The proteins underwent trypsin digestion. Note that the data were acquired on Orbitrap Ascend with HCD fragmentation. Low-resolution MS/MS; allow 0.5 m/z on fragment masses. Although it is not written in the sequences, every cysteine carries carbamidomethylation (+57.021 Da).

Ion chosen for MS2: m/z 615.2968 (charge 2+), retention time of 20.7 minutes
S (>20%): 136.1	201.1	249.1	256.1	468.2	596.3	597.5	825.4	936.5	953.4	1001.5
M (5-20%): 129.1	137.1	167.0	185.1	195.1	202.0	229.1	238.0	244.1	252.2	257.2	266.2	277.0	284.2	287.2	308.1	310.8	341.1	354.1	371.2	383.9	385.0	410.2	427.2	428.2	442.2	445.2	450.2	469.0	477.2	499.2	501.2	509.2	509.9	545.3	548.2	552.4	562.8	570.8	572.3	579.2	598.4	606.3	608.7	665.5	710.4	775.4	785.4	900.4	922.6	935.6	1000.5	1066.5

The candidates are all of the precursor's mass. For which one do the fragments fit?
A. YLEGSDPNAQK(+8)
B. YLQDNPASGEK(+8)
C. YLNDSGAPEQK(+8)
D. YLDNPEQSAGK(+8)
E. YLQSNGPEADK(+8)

B; YLQDNPASGEK(+8).

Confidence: firm
Labelled peaks:
y2+ +EK(+8)	284.2
y3+ +G	341.1
y5+ +AS	499.2
y6+ +P	596.3
y7+ +N	710.4
y8+ +D	825.4
y9+ +Q	953.4
y9++	477.2
y10+ +L	1066.5
b2+ +YL	277.0
y2-H2O+	266.2
y4-H2O+	410.2
y6-NH3+	579.2
b7-NH3+	785.4
a2+	249.1